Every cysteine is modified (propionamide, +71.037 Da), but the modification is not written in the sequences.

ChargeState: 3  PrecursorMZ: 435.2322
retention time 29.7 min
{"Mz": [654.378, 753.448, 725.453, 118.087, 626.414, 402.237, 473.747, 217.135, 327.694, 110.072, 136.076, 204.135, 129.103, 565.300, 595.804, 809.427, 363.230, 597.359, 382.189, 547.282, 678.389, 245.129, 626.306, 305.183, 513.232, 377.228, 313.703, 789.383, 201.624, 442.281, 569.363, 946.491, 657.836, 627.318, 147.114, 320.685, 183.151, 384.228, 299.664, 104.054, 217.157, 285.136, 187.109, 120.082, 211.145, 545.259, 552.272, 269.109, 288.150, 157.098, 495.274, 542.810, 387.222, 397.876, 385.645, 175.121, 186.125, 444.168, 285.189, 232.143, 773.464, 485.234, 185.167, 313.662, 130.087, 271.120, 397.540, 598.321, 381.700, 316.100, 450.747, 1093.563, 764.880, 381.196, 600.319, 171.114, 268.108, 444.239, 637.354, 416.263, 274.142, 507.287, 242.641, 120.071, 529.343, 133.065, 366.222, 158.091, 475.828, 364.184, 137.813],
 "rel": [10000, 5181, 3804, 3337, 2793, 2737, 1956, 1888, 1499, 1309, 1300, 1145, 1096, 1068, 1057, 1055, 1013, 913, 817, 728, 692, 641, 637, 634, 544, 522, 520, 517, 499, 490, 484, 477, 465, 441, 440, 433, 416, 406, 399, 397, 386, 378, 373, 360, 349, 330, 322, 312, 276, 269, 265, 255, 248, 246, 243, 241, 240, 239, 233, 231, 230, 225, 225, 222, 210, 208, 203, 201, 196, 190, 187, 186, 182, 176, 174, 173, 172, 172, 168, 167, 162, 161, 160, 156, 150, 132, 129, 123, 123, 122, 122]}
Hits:
* LPFHMLYPTGK | 90%
Mods: none
Molecular formula: C63H94N14O14S
Error: -3.6 ppm
Explained intensity: 34%
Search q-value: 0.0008
Neutral mass: 1302.675 Da
Interpreted peaks:
- 104.054: imm(M)
- 110.072: imm(H)
- 120.082: imm(F)
- 129.103: y1-H2O
- 130.087: y1-NH3
- 136.076: imm(Y)
- 147.114: y1
- 183.151: a2
- 186.125: y2-H2O
- 187.109: y2-NH3
- 201.624: y4(2+)
- 204.135: y2
- 211.145: b2
- 305.183: y3
- 313.662: b5(2+)
- 382.189: int PFH
- 384.228: y4-H2O
- 397.540: y10(3+)
- 397.876: y10(3+) isotope
- 402.237: y4
- 473.747: y8(2+)
- 495.274: b4
- 513.232: int PFHM
- 545.259: int HMLY
- 547.282: y9(2+)
- 565.300: y5
- 595.804: y10(2+)
- 678.389: y6
- 789.383: int PFHMLY
- 809.427: y7
- 946.491: y8
- 1093.563: y9

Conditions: The sample was obtained from Desulfofundulus sp. TPOSR. Enzyme used for proteolysis: trypsin. Instrument and fragmentation method: Orbitrap Exploris 480, HCD.